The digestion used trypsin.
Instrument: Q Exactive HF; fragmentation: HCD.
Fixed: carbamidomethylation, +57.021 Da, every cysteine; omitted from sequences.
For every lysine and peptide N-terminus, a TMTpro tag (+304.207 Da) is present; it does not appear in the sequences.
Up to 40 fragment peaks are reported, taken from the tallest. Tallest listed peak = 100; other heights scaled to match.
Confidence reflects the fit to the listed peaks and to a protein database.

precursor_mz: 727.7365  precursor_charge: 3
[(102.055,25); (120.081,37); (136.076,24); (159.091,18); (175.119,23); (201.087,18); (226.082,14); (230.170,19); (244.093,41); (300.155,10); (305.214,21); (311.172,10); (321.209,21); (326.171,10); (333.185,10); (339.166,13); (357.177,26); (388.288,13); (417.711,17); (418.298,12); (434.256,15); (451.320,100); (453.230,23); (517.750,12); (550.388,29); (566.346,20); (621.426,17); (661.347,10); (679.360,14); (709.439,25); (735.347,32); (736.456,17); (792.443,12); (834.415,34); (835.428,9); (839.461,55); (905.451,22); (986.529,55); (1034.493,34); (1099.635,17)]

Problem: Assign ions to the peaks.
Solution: 451.32 (y1); 550.39 (y2); 621.43 (y3); 736.46 (y4); 434.26 (b1); 735.35 (b4); 834.42 (b5); 905.45 (b6); 1034.49 (b7); 300.16 (internal-EVA); 357.18 (internal-GEVA); 102.06 (imm. E); 305.21 (tag ion)

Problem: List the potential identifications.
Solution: EN[+0.9840]GEVAEVGAALDAVK
Chance of being right: 95%

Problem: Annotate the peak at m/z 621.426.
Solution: m/z 621.426 is labelled y3, which refers to the last 3 residues (AVK), charge 1+.

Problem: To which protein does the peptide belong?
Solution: Probable inactive ATP-dependent zinc metalloprotease FTSHI 5, chloroplastic (FTSHI5, F4J3N2), residues 191 to 206 (shared; other genes: 2).

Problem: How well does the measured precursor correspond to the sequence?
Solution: Referenced to the computed m/z of 727.7347, the error is +2.5 ppm.

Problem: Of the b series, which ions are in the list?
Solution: b1, b4, b5, b6 and b7.